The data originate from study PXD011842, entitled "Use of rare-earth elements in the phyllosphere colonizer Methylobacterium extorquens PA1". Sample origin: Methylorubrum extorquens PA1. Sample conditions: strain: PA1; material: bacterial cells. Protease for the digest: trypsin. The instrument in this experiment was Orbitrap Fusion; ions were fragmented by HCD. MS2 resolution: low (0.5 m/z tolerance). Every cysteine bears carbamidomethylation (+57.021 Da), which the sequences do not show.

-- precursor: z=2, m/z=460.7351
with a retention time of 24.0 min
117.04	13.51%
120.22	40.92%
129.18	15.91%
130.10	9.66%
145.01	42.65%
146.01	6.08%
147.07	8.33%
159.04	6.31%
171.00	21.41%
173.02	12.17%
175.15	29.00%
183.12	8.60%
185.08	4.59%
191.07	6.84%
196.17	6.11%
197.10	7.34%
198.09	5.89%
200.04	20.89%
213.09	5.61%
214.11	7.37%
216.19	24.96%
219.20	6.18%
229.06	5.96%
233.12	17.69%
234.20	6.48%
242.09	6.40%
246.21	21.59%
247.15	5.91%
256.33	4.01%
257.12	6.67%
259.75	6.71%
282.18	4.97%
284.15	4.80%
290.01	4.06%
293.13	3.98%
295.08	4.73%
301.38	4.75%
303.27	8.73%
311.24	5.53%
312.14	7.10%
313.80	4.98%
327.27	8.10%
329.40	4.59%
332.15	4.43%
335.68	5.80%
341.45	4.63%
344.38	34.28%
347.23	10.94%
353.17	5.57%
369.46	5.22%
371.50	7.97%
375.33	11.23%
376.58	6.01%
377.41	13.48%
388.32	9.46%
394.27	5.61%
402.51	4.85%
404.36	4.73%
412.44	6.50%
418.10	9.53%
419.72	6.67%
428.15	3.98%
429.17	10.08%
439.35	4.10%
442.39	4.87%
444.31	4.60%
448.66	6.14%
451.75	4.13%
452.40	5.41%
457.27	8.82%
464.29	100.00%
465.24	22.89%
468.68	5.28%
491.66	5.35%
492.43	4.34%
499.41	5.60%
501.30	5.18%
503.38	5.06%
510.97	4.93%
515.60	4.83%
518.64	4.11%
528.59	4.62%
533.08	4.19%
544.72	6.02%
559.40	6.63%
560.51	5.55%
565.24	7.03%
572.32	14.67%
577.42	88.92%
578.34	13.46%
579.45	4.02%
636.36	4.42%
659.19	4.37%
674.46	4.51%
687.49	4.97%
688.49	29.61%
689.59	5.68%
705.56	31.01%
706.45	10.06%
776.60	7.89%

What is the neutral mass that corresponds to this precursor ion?
919.456 Da, from (m/z − 1.00728) × 2.

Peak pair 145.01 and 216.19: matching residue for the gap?
Observed difference: 71.18. Matching residue: alanine (A). Residue mass: 71.04.

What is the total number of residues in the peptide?
The peptide has 9 residues.

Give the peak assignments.
117.04 a2
145.01 b2
175.15 y1
216.19 b3
246.21 y2
327.27 b4-NH3
344.38 b4
377.41 y3
439.35 b5-H2O
457.27 b5
464.29 y4
465.24 y4 isotope
559.40 y5-H2O
577.42 y5
578.34 y5 isotope
687.49 y6-H2O
688.49 y6-NH3
689.59 y6-NH3 isotope
705.56 y6
706.45 y6 isotope

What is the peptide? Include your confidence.
SGAQLSMAR
Confidence: confident, 99%

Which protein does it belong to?
AprI/Inh family metalloprotease inhibitor (KEC54_20330, A0AAX3WCT0), residues 179 to 187; it is shared, with other genes numbering 1.

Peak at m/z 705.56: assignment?
The peak at m/z 705.56 is y6: the last 6 residues (QLSMAR), charge 1+.

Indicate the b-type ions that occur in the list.
b2, b3, b4 and b5.